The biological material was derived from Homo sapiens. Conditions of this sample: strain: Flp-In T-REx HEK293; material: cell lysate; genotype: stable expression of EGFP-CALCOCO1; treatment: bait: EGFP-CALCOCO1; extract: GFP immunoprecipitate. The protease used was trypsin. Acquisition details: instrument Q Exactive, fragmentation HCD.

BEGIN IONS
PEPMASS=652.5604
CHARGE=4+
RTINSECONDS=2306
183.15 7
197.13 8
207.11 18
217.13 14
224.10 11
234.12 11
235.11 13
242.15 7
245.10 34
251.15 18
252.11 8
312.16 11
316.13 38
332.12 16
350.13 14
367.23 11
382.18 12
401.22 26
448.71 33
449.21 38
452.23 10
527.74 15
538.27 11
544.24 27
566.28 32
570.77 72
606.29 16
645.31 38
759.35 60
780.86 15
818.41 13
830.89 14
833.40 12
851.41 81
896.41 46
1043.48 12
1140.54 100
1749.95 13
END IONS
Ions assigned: 197.13 internal PV, 207.11 internal SF-CO, 235.11 internal SF, 245.10 internal PM[+15.9949], 251.15 b2, 252.11 internal HN, 312.16 internal PVD, 316.13 internal PM[+15.9949]A, 332.12 internal DSF-H2O, 350.13 internal DSF, 448.71 y7 2+, 544.24 internal PM[+15.9949]AID, 566.28 b5, 570.77 y9 2+, 606.29 y10 2+, 645.31 y5, 759.35 y6, 780.86 y13 2+, 833.40 b8-H2O, 851.41 b8, 896.41 y7, 1043.48 y8, 1140.54 y9
Match: LHPM[+15.9949]AIDGPVDSFAPFHNVNC[+57.0215]PR, good, 90%
Modified residues: oxidation on M4 and carbamidomethylation on C21; Molecular formula: C115H171N33O33S2; Calculated mass: 2606.2158 Da; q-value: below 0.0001; Precursor neutral mass: 2606.212 Da; Order not fixed by the main ion series: L1-H2, P3-A5, I6-G8, P9-V10, D11-F13, V19-R23